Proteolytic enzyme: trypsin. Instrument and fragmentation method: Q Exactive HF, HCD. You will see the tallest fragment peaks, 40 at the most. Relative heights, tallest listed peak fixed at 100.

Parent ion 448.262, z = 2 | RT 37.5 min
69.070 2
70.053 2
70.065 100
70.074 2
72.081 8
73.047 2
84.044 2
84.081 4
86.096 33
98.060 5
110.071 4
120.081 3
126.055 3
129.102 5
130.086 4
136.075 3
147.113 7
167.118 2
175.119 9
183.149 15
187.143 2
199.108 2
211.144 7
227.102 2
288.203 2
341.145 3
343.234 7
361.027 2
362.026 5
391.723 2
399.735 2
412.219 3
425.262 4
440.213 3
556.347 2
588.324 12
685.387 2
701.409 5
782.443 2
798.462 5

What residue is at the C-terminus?
Lysine, K.

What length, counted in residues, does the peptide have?
Peptide length = 8 residues.

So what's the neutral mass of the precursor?
From (m/z − 1.00728) × 2 we get 894.509 Da.

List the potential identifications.
IPENVPVK
Est. probability: 90%
Next best: none in contention

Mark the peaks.
y1+ +K = 147.113 | y3+ +PV = 343.234 | y5+ +NV = 556.347 | y6+ +E = 685.387 | y7+ +P = 782.443 | y7++ = 391.723 | b2+ +IP = 211.144 | y1-H2O+ = 129.102 | y1-NH3+ = 130.086 | a2+ = 183.149 | int PE-CO = 199.108 | int PE = 227.102 | int PEN = 341.145 | int PENV = 440.213 | Imm-P = 70.065 | Imm-V = 72.081 | Imm-E-H2O = 84.044 | Imm-K-NH3 = 84.081 | Imm-L/I = 86.096